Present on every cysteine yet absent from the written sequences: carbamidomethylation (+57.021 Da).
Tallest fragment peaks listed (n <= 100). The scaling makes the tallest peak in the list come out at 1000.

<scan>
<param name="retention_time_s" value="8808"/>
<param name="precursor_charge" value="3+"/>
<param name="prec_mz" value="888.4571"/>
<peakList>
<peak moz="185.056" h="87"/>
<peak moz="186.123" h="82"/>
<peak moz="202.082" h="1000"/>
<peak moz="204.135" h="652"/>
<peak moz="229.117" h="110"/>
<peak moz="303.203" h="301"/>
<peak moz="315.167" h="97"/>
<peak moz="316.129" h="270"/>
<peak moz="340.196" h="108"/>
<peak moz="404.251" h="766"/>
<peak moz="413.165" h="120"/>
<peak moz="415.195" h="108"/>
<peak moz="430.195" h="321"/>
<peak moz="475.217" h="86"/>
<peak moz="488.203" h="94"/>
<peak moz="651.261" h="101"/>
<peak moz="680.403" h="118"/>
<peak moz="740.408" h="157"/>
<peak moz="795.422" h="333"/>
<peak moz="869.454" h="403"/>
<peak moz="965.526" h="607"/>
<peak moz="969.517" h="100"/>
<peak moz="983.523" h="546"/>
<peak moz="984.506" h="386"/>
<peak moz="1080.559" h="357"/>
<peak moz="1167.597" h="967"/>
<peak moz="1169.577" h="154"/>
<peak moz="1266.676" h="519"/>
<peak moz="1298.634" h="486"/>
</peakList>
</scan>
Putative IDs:
  SNIDPNKTLWEVVSDGLDYITVGK [firm]
Modified residues: none; Elemental formula: C119H187N29O40; Precursor error: +0.2 ppm; Cleavages seen: 15 of 23; Protein match: Energy-dependent translational throttle protein EttA (ettA, A0ACD4B1E5); Observed mass: 2662.349 Da; Residues the ladder does not order: S1-N2, P5-L9, G16-L17, Y19-I20, G23-K24
Ion assignments:
204.135  y2
303.203  y3
404.251  y4
680.403  y6
795.422  y7
965.526  y9
1080.559  y10
1167.597  y11
1266.676  y12
202.082  b2
315.167  b3
430.195  b4
983.523  b9
1169.577  b10
1298.634  b11
186.123  y2-H2O
185.056  b2-NH3
413.165  b4-NH3
229.117  int(ID)
316.129  int(WE)
340.196  int(PNK)
740.408  int(PNKTLW)

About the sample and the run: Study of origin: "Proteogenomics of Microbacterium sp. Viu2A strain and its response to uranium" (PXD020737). Taxon: Microbacterium sp. Digestion enzyme: trypsin. Acquisition instrument: Q Exactive HF.